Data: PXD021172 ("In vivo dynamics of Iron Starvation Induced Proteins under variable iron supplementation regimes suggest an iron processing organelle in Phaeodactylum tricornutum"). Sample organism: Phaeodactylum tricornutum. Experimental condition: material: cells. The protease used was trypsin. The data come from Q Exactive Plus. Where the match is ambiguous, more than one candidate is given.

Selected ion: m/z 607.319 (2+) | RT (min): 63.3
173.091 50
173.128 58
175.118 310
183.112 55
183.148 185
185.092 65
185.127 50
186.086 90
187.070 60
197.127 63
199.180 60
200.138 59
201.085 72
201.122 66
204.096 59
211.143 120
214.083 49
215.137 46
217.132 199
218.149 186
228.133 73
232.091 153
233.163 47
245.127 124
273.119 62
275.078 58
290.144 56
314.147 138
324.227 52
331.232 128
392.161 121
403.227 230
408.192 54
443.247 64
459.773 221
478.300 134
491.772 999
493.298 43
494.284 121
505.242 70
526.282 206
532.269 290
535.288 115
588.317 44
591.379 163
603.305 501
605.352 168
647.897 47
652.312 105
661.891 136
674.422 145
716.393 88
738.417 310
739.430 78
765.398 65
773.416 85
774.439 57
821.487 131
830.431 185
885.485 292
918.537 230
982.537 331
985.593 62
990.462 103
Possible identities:
  SGSPFM(ox)LFLAK (almost certain, 99%)
Modifications: oxidation on M6
Monoisotopic mass: 1212.6213 Da
Share of listed intensity explained: 51%
Cleavages seen: 8 of 10
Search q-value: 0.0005
Assigned peaks:
200.14	y2-H2O
201.12	y2-NH3
204.10	a3
214.08	b3-H2O
218.15	y2
232.09	b3
331.23	y3
392.16	int. PFM(ox)
408.19	int. FM(ox)L
443.25	y7^2
459.77	y8-CH4SO^2
478.30	y4
491.77	y8^2
505.24	int. PFM(ox)L
526.28	y9-H2O^2
535.29	y9^2
591.38	y5
652.31	int. PFM(ox)LF
674.42	y6-CH4SO
738.42	y6
765.40	int. PFM(ox)LFL
821.49	y7-CH4SO
885.49	y7
918.54	y8-CH4SO
982.54	y8
Likely co-fragmented peptide: IKLNDKWTPIILC(cam)GGLAEIDR [z=4] - y1 175.12, y2 290.14, y3 403.23, y4 532.27, y5 603.31, y6 716.39, y7 773.42, y8 830.43, y9 990.46